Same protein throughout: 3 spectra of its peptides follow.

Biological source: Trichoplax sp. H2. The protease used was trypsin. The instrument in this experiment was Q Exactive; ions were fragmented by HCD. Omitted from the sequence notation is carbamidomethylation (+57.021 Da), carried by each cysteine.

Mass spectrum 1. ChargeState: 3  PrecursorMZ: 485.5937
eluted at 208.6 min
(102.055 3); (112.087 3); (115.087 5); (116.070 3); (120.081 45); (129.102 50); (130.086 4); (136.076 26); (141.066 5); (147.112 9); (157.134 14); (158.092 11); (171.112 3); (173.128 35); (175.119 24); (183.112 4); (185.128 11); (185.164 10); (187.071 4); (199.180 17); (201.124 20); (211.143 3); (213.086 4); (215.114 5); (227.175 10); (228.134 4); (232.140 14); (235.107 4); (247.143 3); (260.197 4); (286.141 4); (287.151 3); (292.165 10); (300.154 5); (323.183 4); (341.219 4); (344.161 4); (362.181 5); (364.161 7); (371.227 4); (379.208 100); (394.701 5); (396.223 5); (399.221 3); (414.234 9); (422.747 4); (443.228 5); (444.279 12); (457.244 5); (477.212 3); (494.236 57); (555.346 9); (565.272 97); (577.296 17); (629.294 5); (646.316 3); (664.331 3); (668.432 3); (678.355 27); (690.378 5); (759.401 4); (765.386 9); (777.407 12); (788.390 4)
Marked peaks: 175.119: y1+ +R, 232.140: y2+ +G, 379.208: y3+ +F, 494.236: y4+ +D, 565.272: y5+ +A, 678.355: y6+ +L, 765.386: y7+ +S, 292.165: b2+ +YK, 577.296: b5+ +VAD, 690.378: b6+ +I, 777.407: b7+ +S, 158.092: y1-NH3+, 215.114: y2-NH3+, 362.181: y3-NH3+, 477.212: y4-NH3+, 759.401: b7-H2O+, 157.134: internal LA-CO, 171.112: internal VA, 173.128: internal IS-CO, 183.112: internal IS-H2O, 185.128: internal LA, 187.071: internal AD, 201.124: internal IS, 286.141: internal VAD, 300.154: internal ADI, 399.221: internal VADI, 414.234: internal KVAD, 112.087: imm. R-NH3, 120.081: imm. F, 136.076: imm. Y
Ranking:
  YKVADISLADFGR (98%)

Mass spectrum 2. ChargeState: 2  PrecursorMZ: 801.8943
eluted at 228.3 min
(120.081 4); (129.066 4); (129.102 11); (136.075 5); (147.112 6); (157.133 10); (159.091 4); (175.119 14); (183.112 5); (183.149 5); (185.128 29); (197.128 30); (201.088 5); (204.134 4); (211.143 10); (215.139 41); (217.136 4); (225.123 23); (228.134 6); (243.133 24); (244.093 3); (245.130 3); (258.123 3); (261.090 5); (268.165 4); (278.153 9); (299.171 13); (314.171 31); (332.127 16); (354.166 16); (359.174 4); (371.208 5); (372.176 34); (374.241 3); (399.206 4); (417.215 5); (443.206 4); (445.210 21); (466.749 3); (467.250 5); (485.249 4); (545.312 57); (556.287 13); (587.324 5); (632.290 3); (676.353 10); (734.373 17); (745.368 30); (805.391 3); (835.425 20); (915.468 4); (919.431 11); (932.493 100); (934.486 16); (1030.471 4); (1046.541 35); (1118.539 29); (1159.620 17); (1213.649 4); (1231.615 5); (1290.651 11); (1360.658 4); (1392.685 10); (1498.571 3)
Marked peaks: 147.112: y1+ +K, 278.153: y2+ +M, 545.312: y5+ +PGL, 676.353: y6+ +M, 805.391: y7+ +E, 919.431: y8+ +N, 1118.539: y10+ +AQ, 1231.615: y11+ +I, 1360.658: y12+ +E, 243.133: b2+ +EI, 372.176: b3+ +E, 556.287: b5+ +IA, 129.102: y1-H2O+, 1030.471: y9-NH3+, 225.123: b2-H2O+, 354.166: b3-H2O+, 467.250: b4-H2O+, 215.139: a2+, 268.165: internal PGL, 399.206: internal MPGL
Ranking:
  EIEIAQNEMPGLMK (99%)
Likely interfering peptide: IAEMLNPTFNANLR [z=2] - 175.119: y1+, 185.128: b2+, 314.171: b3+, 445.210: b4+, 587.324: y5+, 932.493: y8+, 1046.541: y9+, 1159.620: y10+, 1290.651: y11+

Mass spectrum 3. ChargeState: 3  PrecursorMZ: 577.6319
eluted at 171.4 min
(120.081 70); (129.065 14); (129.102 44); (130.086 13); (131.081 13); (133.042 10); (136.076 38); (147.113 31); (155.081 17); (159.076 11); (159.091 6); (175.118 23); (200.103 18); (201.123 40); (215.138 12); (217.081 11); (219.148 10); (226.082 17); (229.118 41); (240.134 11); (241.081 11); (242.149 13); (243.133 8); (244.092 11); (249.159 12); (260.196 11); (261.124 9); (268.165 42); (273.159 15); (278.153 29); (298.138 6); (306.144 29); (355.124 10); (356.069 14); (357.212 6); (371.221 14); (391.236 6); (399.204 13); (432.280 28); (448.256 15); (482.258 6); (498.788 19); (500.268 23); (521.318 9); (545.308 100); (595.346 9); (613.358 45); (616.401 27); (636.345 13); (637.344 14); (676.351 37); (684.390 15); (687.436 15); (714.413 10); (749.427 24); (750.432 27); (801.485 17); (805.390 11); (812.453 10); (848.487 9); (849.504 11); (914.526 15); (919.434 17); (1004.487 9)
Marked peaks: 147.113: y1+ +K, 278.153: y2+ +M, 391.236: y3+ +L, 448.256: y4+ +G, 545.308: y5+ +P, 273.159: y5++, 676.351: y6+ +M, 805.390: y7+ +E, 919.434: y8+ +N, 500.268: b4+, 613.358: b5+ +I, 684.390: b6+ +A, 812.453: b7+ +Q, 129.102: y1-H2O+, 130.086: y1-NH3+, 261.124: y2-NH3+, 240.134: b2-H2O+, 482.258: b4-H2O+, 595.346: b5-H2O+, 268.165: internal PGL, 399.204: internal MPGL
Ranking:
  KEIEIAQNEMPGLMK (99%)
Likely interfering peptide: SAFVLDAFKR [z=2] - 159.076: b2+, 175.118: y1+, 306.144: b3+, 521.318: y4+, 636.345: y5+, 749.427: y6+

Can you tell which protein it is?
Adenosylhomocysteinase (TRIADDRAFT_63278, B3RVD8, Trichoplax adhaerens).

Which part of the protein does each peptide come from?
YKVADISLADFGR (7-19), KEIEIAQNEMPGLMK (20-34), EIEIAQNEMPGLMK (21-34).

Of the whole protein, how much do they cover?
28 out of 433 residues (6%).